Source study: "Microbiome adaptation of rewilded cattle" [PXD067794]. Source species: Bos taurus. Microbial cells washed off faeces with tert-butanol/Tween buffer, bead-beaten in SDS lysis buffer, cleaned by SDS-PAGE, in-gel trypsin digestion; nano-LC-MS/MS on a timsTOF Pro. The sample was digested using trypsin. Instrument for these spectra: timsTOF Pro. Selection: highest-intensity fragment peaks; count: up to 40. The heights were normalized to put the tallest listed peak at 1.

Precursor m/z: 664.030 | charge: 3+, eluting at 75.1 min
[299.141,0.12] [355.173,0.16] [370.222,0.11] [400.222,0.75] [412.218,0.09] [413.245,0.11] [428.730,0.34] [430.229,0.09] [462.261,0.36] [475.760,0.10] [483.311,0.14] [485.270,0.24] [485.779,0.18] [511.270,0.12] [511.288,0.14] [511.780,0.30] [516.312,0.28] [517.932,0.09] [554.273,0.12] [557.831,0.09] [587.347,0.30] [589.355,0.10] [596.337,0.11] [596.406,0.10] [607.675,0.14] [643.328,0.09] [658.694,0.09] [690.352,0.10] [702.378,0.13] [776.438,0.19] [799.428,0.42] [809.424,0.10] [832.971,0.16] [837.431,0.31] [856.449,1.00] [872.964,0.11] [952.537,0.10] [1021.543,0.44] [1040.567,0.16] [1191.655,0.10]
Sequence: [Gln->pyro-Glu]-QSGAIIHFIALGPDAAQAVK
Conf.: confident, 99%
Modified residues: cyclisation to pyroglutamate on the N-terminus
Calculated mass: 1989.0684 Da
Intensity explained: 66%
Bond coverage: 10 of 19
Protein: Calcium-activated chloride channel regulator 1 (CLCA4, Q3SYU0)
Measured neutral mass: 1989.068 Da
Assignments:
[299.141,0.12](?) [355.173,0.16](?) [370.222,0.11](?) [400.222,0.75](y(8)^2+) [412.218,0.09](?) [413.245,0.11](?) [428.730,0.34](y(9)^2+) [430.229,0.09](?) [462.261,0.36](?) [475.760,0.10](b(9)^2+) [483.311,0.14](?) [485.270,0.24](y(10)^2+) [485.779,0.18](?) [511.270,0.12](b(10)^2+) [511.288,0.14](?) [511.780,0.30](y(11)-H2O^2+) [516.312,0.28](y(5)) [517.932,0.09](?) [554.273,0.12](?) [557.831,0.09](?) [587.347,0.30](y(6)) [589.355,0.10](?) [596.337,0.11](b(12)^2+) [596.406,0.10](?) [607.675,0.14](?) [643.328,0.09](?) [658.694,0.09](?) [690.352,0.10](b(7)) [702.378,0.13](y(7)) [776.438,0.19](?) [799.428,0.42](y(8)) [809.424,0.10](a(8)) [832.971,0.16](?) [837.431,0.31](b(8)) [856.449,1.00](y(9)) [872.964,0.11](b(18)^2+) [952.537,0.10](?) [1021.543,0.44](b(10)) [1040.567,0.16](y(11)) [1191.655,0.10](b(12))